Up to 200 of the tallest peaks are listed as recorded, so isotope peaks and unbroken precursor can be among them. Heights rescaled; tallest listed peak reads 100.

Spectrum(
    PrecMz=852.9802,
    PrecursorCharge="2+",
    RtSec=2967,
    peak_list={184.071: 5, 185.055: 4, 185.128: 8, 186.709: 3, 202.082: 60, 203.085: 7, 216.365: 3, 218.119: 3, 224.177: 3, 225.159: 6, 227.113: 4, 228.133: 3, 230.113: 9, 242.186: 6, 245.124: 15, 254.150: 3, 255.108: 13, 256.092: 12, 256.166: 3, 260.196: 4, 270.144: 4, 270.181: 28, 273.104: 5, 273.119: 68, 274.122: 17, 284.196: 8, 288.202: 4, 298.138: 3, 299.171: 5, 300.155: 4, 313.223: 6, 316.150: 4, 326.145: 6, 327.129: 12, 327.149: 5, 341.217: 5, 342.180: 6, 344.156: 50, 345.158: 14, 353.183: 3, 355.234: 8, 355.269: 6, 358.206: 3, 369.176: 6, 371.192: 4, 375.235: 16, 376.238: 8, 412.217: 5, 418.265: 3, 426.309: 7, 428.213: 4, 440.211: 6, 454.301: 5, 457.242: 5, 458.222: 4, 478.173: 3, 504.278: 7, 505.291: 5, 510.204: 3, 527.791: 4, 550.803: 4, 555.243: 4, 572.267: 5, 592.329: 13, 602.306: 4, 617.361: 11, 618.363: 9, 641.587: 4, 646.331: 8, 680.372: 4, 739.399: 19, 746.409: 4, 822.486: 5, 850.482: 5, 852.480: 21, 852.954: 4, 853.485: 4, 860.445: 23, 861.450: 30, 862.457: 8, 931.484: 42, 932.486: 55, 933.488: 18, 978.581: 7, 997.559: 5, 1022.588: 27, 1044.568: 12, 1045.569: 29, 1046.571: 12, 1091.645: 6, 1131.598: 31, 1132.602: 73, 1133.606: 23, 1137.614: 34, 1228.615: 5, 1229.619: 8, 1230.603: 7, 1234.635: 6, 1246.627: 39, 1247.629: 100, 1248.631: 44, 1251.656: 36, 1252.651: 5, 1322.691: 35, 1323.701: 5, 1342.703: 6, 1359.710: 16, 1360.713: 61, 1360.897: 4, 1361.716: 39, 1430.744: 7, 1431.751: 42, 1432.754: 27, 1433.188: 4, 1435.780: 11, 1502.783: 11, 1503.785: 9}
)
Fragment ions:
1251.656	y12+
1322.691	y13+
1137.614	y11+
270.181	b3+
1022.588	y10+
739.399	y7+
592.329	y6+
1435.780	y14+
426.309	a5+
313.223	y3-H2O+
1234.635	y12-NH3+
242.186	a3+
1252.651	y12+ iso1
1323.701	y13+ iso1
454.301	b5+
260.196	y2+
418.265	y4+
ID: VGILANN(deam)GILFSSSALK
Certainty: almost certain, 99%
Other candidates: none close
Elemental formula: C77H129N19O24 | Monoisotopic mass: 1703.9458 Da | Matched intensity: 15% | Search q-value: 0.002 | From protein: methylcrotonoyl-CoA carboxylase (CTHT_0013320, G0S1E6) | Protein positions: 427-443 | Measured neutral mass: 1703.946 Da | Residues the ladder does not order: V1-I3, G8-L10, S14-A15, L16-K17

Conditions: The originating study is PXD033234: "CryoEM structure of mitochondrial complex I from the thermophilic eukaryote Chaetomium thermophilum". Species of origin: Thermochaetoides thermophila. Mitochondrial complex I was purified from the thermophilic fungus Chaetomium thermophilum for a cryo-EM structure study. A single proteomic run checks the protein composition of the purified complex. Sample conditions: material: purified mitochondrial complex I. Protease for the digest: trypsin. Spectra were recorded on Orbitrap Fusion Lumos using HCD fragmentation.